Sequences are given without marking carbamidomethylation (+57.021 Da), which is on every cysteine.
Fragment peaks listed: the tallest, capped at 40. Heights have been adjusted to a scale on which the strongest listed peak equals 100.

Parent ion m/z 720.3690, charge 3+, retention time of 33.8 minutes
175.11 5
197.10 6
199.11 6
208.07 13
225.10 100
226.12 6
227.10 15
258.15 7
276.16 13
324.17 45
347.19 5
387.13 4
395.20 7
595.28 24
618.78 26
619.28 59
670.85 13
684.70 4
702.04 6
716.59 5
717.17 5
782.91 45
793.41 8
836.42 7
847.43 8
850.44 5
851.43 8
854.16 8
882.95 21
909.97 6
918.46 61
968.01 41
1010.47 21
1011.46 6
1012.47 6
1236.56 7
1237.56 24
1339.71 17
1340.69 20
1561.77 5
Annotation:
y2 276.16
y3 347.19
y13 1339.71
y15^2 782.91
y16^2 847.43
y17^2 882.95
y18^2 918.46
y19^2 968.01
b2 225.10
b3 324.17
b4 395.20
b6 595.28
y2-H2O 258.15
y18-NH3^2 909.97
a2 197.10
internal EP-CO 199.11
internal PQ 226.12
internal EP 227.10
Candidates, best first:
  SHVAAEPQPGPSRALENAAEK: fairly high
Mass error: +3.9 ppm | Bonds covered: 8 of 20 | Protein's organism: Homo sapiens | Neutral mass: 2158.085 Da

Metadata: Sample from Homo sapiens. The sample: strain: U2OS; treatment: hydroxyurea; time: 2 h; extract: His10-SUMO-2 conjugate purification (denaturing). Protein digestion was performed with trypsin. The spectra were recorded with HCD fragmentation.